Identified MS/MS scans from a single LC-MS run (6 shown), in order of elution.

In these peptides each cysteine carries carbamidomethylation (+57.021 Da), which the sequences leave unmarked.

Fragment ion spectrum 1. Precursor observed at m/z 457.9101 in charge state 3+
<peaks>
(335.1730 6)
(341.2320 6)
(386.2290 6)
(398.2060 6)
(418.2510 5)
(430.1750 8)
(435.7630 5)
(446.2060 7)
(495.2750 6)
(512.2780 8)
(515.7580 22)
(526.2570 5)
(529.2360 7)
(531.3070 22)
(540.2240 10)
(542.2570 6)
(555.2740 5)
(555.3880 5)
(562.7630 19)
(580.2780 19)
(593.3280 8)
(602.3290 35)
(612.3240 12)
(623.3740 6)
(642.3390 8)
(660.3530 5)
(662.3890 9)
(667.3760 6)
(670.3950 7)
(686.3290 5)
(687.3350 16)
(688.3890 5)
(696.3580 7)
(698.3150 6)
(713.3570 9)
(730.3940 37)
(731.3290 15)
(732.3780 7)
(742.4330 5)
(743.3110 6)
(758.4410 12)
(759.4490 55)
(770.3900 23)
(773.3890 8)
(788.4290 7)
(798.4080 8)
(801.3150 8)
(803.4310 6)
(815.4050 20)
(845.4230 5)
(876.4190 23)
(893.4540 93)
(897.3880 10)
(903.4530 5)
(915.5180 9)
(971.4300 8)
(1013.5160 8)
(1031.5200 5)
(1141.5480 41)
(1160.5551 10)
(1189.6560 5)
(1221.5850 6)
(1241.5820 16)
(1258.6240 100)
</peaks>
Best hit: LVEHYQANELR (0.99)
Bond coverage: 6 of 10 | Residues the ladder does not order: A7-R11
Matched peaks: 602.3290 = y5; 730.3940 = y6 +Q; 893.4540 = y7 +Y; 515.7580 = y8^2+ +H; 580.2780 = y9^2+ +E; 1258.6240 = y10 +V; 642.3390 = b5; 770.3900 = b6 +Q; 713.3570 = y6-NH3; 876.4190 = y7-NH3; 1141.5480 = y9-H2O; 1241.5820 = y10-NH3; 430.1750 = internal-EHY

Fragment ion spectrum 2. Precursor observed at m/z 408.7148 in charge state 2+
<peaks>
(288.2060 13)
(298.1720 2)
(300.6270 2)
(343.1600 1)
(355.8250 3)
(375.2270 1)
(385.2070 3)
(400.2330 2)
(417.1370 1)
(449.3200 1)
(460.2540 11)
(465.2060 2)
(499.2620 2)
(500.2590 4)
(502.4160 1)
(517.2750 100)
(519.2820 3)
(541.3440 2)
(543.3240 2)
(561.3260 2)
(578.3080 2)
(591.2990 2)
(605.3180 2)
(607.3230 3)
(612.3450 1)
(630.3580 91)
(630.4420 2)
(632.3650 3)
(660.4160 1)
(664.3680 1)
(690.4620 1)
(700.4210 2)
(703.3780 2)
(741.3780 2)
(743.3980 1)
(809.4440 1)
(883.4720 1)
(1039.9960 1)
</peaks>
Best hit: GELGGDLR (0.99)
Bond coverage: 4 of 7 | Residues the ladder does not order: G1-E2, G5-D6, L7-R8
Matched peaks: 288.2060 = y2 +LR; 460.2540 = y4 +GD; 517.2750 = y5 +G; 630.3580 = y6 +L; 499.2620 = y5-H2O; 612.3450 = y6-H2O; 741.3780 = y7-H2O; 343.1600 = internal-LGGD

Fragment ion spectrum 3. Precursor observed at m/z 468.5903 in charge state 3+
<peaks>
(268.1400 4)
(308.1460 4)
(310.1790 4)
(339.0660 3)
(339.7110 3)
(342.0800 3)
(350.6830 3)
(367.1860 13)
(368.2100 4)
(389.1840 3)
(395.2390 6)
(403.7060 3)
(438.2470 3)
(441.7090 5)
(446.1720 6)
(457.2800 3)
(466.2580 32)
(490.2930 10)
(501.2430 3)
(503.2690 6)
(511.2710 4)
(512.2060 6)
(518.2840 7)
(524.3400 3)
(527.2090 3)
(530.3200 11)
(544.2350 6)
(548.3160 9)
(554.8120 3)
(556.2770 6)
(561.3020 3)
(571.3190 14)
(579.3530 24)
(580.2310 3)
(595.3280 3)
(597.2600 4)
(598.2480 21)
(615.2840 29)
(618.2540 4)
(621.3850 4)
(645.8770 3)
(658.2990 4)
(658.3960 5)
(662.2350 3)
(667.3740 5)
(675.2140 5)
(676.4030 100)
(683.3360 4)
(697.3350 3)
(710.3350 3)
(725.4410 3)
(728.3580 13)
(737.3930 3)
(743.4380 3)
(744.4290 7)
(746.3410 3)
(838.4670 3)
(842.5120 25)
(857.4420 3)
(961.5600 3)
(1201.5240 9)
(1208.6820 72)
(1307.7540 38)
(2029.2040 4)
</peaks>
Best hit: AKDEGNLPLVGYK (0.90)
Bond coverage: 5 of 12 | Residues the ladder does not order: A1-N6, V10-G11, Y12-K13
Matched peaks: 310.1790 = y2 +YK; 466.2580 = y4 +VG; 579.3530 = y5 +L; 676.4030 = y6 +P; 615.2840 = b6; 308.1460 = b6^2+; 728.3580 = b7 +L; 597.2600 = b6-H2O; 598.2480 = b6-NH3; 710.3350 = b7-H2O

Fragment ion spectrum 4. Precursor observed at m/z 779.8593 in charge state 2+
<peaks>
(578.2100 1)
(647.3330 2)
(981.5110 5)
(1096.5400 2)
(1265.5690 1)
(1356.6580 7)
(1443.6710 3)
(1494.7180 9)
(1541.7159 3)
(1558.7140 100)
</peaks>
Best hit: DSPYDPAKDYIM[Oxidation]K (0.90)
Bond coverage: 5 of 12 | Residues the ladder does not order: P3-Y4, P6-I11, M12-K13
Matched peaks: 981.5110 = y8; 1096.5400 = y9 +D; 1356.6580 = y11 +PY; 1443.6710 = y12 +S; 578.2100 = b5; 1265.5690 = b11; 1558.7140 = prec

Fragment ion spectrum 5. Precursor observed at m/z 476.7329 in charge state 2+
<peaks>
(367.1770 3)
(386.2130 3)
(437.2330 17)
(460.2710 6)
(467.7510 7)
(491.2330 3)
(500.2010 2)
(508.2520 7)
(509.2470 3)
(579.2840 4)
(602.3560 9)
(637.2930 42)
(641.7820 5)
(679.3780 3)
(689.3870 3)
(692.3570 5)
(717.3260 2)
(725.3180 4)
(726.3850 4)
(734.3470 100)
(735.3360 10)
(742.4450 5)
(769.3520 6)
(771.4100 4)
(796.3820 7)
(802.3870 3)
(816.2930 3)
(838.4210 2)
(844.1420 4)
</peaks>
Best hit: AFPEADFR (0.90)
Bond coverage: 3 of 7 | Residues the ladder does not order: A1-F2, A5-R8
Matched peaks: 508.2520 = y4; 637.2930 = y5 +E; 734.3470 = y6 +P; 491.2330 = y4-NH3; 717.3260 = y6-NH3

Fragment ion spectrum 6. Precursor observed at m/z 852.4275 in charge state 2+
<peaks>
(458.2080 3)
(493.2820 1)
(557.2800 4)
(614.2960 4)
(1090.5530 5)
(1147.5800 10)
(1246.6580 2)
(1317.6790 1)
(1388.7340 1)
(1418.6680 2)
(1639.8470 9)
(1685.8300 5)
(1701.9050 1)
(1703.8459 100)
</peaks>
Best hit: M[Oxidation]PAAAVGPDVQVVYDR (0.90)
Bond coverage: 5 of 15 | Residues the ladder does not order: M1-A3, P8-R16
Matched peaks: 1090.5530 = y9; 1147.5800 = y10 +G; 1246.6580 = y11 +V; 1317.6790 = y12 +A; 1388.7340 = y13 +A; 458.2080 = b5; 557.2800 = b6 +V; 614.2960 = b7 +G; 493.2820 = b6-CH4SO; 1703.8459 = prec

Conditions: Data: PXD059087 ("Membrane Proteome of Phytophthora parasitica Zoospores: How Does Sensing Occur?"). Organism(s): Phytophthora nicotianae. Recorded for this sample: material: zoospore flagella membrane fraction; time: zoospore stage; medium: V8 liquid medium, then 2% water agar for 7 days, zoospores released in water; extract: membrane-enriched (Mem-PER), SDS-PAGE gel band in-gel tryptic digest. Proteins were subjected to digestion with trypsin. Measured on timsTOF Pro.